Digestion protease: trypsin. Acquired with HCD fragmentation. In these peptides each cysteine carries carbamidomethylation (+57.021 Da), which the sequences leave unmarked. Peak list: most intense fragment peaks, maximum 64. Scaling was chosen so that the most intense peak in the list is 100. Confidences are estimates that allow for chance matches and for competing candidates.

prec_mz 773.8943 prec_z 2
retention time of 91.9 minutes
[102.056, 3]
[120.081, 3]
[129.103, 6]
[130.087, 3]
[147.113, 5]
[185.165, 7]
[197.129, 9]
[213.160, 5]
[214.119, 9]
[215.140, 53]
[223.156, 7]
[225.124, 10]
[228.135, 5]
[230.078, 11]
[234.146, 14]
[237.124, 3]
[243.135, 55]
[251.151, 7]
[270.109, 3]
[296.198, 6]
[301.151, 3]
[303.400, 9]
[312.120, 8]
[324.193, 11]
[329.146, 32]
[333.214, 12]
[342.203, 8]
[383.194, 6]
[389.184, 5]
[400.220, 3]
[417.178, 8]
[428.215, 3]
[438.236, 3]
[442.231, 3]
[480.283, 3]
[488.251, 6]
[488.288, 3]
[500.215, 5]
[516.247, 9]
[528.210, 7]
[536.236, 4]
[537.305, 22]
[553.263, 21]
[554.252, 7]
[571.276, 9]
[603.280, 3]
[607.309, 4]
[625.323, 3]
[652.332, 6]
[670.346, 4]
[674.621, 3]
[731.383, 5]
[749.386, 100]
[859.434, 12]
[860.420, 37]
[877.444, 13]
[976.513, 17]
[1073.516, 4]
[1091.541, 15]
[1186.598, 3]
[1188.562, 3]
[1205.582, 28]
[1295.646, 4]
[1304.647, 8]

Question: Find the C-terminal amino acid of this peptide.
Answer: Lysine, i.e. K.

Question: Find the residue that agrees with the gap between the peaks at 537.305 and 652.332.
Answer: Peak-to-peak difference 115.027; matches aspartate (D), residue mass 115.027.

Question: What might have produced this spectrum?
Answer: ELVNDVQPDGFVSK
Match confidence: 0.99

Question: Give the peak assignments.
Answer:
102.056	a1
120.081	imm F
129.103	y1-H2O
130.087	y1-NH3
147.113	y1
185.165	int(LV-CO)
213.160	int(LV)
214.119	int(VN)
215.140	a2
225.124	b2-H2O
228.135	int(VQ)
230.078	int(ND)
234.146	y2
243.135	b2
270.109	int(PDG)
324.193	b3-H2O
329.146	int(VND)
333.214	y3
342.203	b3
417.178	int(PDGF)
428.215	int(VNDV)
438.236	b4-H2O
442.231	int(LVND)
480.283	y4
516.247	int(PDGFV)
537.305	y5
553.263	b5-H2O
554.252	b5-NH3
571.276	b5
603.280	int(PDGFVS)
652.332	y6
670.346	b6
749.386	y7
859.434	y8-H2O
860.420	y8-NH3
877.444	y8
976.513	y9
1091.541	y10
1188.562	y11-NH3
1205.582	y11
1304.647	y12

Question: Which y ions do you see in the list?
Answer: y1, y2, y3, y4, y5, y6, y7, y8, y9, y10, y11 and y12.

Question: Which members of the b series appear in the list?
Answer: b2, b3, b5 and b6.